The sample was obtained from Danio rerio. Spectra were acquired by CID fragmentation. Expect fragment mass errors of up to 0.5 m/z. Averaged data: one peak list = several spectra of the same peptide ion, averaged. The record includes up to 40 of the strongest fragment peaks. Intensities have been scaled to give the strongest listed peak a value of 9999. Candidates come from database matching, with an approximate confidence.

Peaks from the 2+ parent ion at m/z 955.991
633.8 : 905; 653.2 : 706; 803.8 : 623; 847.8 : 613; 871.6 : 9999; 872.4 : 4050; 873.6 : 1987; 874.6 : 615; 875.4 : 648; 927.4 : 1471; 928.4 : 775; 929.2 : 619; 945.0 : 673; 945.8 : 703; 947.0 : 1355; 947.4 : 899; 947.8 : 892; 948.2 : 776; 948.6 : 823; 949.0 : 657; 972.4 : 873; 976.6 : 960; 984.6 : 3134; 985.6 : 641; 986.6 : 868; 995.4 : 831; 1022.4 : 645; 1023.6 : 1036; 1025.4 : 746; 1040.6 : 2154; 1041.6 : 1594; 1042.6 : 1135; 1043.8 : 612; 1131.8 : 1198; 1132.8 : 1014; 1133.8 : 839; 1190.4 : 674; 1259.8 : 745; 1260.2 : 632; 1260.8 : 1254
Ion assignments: 871.6 = y8 | 984.6 = y9 | 1131.8 = y10 | 1259.8 = y11 | 927.4 = b7 | 1040.6 = b8 | 1022.4 = b8-H2O | 1023.6 = b8-NH3 | 947.0 = prec-H2O²⁺ | 872.4 = y8 isotope | 928.4 = b7 isotope | 985.6 = y9 isotope | 1041.6 = b8 isotope | 1132.8 = y10 isotope
Top hit: M[Oxidation]LDFEQFLPMLQAIAK - 90%
PTMs: oxidation on M1
Monoisotopic mass: 1909.9682 Da
Cleavages seen: 4 of 15
Order not fixed by the main ion series: M1-E5, P9-K16